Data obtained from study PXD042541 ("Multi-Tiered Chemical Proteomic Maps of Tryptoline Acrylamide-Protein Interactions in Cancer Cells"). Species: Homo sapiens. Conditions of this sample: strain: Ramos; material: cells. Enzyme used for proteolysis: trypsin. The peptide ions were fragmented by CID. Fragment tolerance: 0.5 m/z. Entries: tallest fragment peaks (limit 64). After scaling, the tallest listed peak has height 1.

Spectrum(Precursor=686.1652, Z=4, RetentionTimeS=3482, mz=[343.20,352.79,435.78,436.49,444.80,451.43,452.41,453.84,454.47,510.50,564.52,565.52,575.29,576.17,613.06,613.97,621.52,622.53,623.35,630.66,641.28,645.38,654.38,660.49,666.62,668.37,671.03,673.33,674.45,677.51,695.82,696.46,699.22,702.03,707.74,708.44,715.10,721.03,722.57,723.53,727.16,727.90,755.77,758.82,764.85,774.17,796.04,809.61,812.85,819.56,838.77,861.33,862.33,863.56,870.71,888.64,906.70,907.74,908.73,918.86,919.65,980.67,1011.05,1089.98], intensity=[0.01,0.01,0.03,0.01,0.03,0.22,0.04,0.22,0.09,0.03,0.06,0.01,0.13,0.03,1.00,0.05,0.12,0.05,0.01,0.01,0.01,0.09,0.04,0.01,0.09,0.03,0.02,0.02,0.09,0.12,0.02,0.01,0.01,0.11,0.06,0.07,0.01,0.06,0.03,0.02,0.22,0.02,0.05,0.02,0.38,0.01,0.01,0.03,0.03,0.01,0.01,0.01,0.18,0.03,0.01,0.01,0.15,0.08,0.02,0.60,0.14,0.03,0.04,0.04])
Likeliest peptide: [TMTpro]-REEK[TMTpro]EETLVIPSTGIK[TMTpro]
Confidence in the match: high, 99%
Close rivals: n/a
Modified residues: a TMTpro tag on the N-terminus, a TMTpro tag on K4 and a TMTpro tag on K16
Calculated mass: 2740.6156 Da
Mass error: +5.9 ppm
Matched intensity: 73%
Cleavages seen: 8 of 15
Organism: Homo sapiens
Stretches of unproven order: R1-L8
Annotated peaks: 451.43 (y1 +K[TMTpro]), 564.52 (y2 +I), 621.52 (y3 +G), 722.57 (y4 +T), 809.61 (y5 +S), 906.70 (y6 +P), 453.84 (y6++), 510.50 (y7++ +I), 812.85 (b8++), 862.33 (b9++ +V), 575.29 (b9+++), 918.86 (b10++ +I), 613.06 (b10+++), 645.38 (b11+++ +P), 674.45 (b12+++ +S), 1089.98 (b14++ +TG), 727.16 (b14+++), 764.85 (b15+++ +I), 452.41 (y1 M+1), 565.52 (y2 M+1), 622.53 (y3 M+1), 723.53 (y4 M+1), 907.74 (y6 M+1)